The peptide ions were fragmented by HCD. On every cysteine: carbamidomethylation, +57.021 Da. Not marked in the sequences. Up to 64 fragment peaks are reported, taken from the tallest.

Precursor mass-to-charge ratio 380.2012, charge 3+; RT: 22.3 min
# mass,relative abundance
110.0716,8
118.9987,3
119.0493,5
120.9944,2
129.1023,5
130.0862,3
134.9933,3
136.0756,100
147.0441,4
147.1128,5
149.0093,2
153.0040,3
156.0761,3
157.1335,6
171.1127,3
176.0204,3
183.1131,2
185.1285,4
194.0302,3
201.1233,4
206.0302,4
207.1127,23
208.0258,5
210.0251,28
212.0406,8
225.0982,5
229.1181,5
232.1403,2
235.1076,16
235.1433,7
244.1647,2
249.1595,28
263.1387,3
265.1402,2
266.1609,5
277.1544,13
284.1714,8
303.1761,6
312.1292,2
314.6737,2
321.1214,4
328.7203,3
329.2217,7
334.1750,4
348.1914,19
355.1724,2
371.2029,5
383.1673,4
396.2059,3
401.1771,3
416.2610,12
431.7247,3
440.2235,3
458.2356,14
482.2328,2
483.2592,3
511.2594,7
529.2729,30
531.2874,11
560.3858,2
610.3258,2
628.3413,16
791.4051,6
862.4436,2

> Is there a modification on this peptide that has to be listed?
Modifications to report: none.

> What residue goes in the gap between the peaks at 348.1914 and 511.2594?
It works out to 163.0680, which fits tyrosine (Y) (residue mass 163.0633).

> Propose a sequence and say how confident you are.
1. YLAYVASSHK	99%

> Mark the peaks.
immonium H at 110.07 | y1-H2O at 129.10 | y1-NH3 at 130.09 | immonium Y at 136.08 | y1 at 147.11 | int LA-CO at 157.13 | int VA at 171.11 | int LA at 185.13 | int AY-CO at 207.11 | int SH at 225.10 | int AY at 235.11 | int YV-CO at 235.14 | a2 at 249.16 | int YV at 263.14 | y5++ at 265.14 | y2-H2O at 266.16 | b2 at 277.15 | y2 at 284.17 | int SSH at 312.13 | y6++ at 314.67 | int AYV at 334.18 | b3 at 348.19 | y3 at 371.20 | int ASSH at 383.17 | y7++ at 396.21 | y8++ at 431.72 | y4-H2O at 440.22 | y4 at 458.24 | a4 at 483.26 | b4 at 511.26 | y5 at 529.27 | b5 at 610.33 | y6 at 628.34 | y7 at 791.41 | y8 at 862.44